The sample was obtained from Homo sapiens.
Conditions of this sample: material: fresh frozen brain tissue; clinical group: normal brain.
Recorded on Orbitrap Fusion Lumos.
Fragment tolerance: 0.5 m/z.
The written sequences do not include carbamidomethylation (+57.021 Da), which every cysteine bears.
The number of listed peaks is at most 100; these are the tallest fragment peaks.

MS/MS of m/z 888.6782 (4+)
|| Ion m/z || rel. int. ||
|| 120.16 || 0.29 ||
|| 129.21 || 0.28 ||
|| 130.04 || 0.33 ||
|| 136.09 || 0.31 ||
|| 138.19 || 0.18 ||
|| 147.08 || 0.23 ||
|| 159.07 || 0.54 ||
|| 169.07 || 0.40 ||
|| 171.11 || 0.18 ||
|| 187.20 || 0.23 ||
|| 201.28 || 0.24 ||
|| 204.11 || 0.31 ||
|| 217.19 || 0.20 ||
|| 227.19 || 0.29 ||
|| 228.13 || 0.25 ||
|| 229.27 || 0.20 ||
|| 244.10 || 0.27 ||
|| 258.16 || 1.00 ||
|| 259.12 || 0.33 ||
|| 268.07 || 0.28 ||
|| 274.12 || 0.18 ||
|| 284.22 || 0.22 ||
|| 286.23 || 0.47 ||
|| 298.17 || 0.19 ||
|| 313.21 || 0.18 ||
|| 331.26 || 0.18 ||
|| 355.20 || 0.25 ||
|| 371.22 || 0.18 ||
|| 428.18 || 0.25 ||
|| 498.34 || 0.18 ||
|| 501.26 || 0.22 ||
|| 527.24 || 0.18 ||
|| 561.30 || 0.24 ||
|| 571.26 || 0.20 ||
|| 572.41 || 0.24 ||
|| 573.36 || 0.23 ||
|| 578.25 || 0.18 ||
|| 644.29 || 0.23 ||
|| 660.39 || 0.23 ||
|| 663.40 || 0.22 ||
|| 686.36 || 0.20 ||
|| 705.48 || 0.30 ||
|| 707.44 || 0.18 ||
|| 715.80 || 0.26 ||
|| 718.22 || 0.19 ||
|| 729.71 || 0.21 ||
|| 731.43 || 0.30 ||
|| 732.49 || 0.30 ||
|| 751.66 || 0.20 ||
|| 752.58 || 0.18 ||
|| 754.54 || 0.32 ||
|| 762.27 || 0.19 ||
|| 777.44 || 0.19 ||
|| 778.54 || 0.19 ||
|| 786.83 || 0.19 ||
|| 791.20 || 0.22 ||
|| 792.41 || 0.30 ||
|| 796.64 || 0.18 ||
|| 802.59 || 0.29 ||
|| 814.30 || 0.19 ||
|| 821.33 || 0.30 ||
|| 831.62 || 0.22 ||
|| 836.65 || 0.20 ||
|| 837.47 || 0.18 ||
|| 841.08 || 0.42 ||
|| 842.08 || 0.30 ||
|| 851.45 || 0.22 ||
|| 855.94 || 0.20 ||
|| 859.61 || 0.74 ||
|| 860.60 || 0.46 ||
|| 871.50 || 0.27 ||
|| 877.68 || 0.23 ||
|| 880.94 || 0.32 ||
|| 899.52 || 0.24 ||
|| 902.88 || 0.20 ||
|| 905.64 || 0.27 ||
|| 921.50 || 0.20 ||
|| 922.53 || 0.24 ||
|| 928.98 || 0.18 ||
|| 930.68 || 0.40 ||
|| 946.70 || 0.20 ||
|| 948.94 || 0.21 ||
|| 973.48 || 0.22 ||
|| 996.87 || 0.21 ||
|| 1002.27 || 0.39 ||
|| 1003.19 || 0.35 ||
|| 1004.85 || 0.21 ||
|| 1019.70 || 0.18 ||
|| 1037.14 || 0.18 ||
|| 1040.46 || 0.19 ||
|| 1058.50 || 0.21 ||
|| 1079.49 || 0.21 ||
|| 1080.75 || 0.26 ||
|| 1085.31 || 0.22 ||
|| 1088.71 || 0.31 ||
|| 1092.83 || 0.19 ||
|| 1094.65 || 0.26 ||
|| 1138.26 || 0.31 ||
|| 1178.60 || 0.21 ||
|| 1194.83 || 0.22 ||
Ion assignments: 147.08 = y1 +K, 204.11 = y2 +G, 561.30 = y5 +DEL, 660.39 = y6 +V, 731.43 = y7 +A, 802.59 = y8 +A, 859.61 = y9 +G, 930.68 = y10 +A, 1002.27 = y19++, 274.12 = b2 +WS, 331.26 = b3 +G, 428.18 = b4 +P, 313.21 = b3-H2O, 851.45 = b8-H3PO4, 821.33 = b7 or y16++, 1004.85 = b17++ or y27+++, 1079.49 = b10-H3PO4 or b29+++, 136.09 = imm Y, 159.07 = imm W, 860.60 = y9 M+1
Peptide call: WSGPLS(+79.97)LQEVDEQPQHPLHVTYAGAAVDELGK, probability 65% or WS(+79.97)GPLSLQEVDEQPQHPLHVTYAGAAVDELGK, probability 30%
The peaks do not settle the modification site.
From protein: Phosphatidylethanolamine-binding protein 1 (PEBP1, P30086); Position in protein: 8-39